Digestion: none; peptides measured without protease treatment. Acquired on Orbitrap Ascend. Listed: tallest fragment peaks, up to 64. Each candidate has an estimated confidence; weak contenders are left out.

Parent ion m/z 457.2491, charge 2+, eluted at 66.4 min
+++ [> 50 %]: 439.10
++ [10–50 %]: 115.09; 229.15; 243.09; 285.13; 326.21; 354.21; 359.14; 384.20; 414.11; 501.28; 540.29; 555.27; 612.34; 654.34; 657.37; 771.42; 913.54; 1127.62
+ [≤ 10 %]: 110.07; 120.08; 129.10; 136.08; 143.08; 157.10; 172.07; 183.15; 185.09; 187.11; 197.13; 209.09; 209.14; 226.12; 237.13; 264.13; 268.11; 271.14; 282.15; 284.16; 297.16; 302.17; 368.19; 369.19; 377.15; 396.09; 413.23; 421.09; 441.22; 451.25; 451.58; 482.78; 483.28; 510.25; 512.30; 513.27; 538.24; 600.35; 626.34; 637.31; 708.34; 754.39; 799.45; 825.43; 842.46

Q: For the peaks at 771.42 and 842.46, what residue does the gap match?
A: Here the gap is 71.04, a match for alanine (A) with its residue mass of 71.04.

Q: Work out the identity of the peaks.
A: y3 +HVV = 354.21, y4 +F = 501.28, y5 +V = 600.35, y6 +G = 657.37, y7 +N = 771.42, y8 +A = 842.46, b2 +AA = 143.08, y7-NH3 = 754.39, y8-NH3 = 825.43, a2 = 115.09, int(NGV) = 271.14, int(VFH) = 384.20, int(GVFH) = 441.22, H immonium = 110.07, F immonium = 120.08

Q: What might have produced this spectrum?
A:
1) AANGVFHVV (prob. 99%)

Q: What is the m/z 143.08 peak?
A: You are looking at b2 at m/z 143.08, which corresponds to the first 2 residues (AA), charge 1+.

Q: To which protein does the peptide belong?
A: Stabilin-1 (STAB1, Q9NY15), residues 482 to 490.

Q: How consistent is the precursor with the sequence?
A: Calculated m/z: 457.2482; error: +2.1 ppm.

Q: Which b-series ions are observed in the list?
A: b2.